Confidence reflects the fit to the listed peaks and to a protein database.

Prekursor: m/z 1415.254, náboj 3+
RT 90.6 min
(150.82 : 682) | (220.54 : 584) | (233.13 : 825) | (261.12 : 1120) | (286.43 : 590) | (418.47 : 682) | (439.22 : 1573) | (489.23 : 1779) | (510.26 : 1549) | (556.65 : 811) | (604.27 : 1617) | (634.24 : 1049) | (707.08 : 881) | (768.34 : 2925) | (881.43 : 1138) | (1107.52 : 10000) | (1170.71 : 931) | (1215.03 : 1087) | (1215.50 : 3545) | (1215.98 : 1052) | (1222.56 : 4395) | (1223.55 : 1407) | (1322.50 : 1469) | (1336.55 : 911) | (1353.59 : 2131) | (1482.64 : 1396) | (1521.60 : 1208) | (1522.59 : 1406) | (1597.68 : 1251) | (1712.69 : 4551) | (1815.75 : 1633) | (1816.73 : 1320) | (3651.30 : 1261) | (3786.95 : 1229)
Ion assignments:
* 233.13 = PY-CO internal
* 261.12 = PY internal
* 439.22 = y3
* 489.23 = DPYL internal
* 510.26 = y4
* 634.24 = PDYEE internal
* 768.34 = y6
* 881.43 = y7
* 1107.52 = y9
* 1215.03 = y20++
* 1222.56 = y10
* 1336.55 = y23++
* 1353.59 = y11
* 1482.64 = y12
* 1597.68 = y13
* 1712.69 = y14
* 1815.75 = b17
ID: FFPDYEENGTDLSGAGDPYLDDIDDEMDPEIEEAYEK
Posterior probability: 0.90
Other contenders: n/a
Mods: none
Molecular formula: C185H259N39O74S
Share of listed intensity explained: 66%
Bond coverage: 12 of 36
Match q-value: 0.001
Measured neutral mass: 4242.740 Da
Cleavage: one end was not made by the enzyme
Order not fixed by the main ion series: F1-G14, A15-D17, P18-I23, P29-E30, Y35-K37

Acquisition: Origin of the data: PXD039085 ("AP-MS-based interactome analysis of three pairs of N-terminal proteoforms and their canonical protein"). Source species: Homo sapiens. Sample details: strain: HEK293T; material: cells (anti-FLAG pull-down from lysate); treatment: bait PAIP1-FLAG canonical (full-length). Digestion was done with trypsin. Instrument and fragmentation method: Q Exactive HF, HCD.